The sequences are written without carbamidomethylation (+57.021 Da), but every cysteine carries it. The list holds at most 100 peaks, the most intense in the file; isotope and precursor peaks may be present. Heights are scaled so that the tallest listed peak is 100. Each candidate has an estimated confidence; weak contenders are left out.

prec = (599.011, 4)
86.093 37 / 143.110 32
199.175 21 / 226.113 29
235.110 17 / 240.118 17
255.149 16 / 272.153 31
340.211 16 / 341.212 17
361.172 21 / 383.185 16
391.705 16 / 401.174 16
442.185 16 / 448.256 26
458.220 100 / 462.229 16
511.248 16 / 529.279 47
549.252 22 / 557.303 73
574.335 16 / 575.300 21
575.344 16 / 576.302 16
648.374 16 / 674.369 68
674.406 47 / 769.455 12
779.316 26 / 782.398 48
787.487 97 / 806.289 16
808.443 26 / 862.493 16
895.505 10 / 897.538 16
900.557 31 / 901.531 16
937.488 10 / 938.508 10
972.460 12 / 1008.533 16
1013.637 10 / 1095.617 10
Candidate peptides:
- GFDDNNDDFLTMAECQFIIK, 60%
- something else, 40%
What each peak is:
808.443,y6
937.488,y7
1008.533,y8

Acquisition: Organism: Homo sapiens. Proteolysis was carried out with trypsin. Instrument: TripleTOF 5600.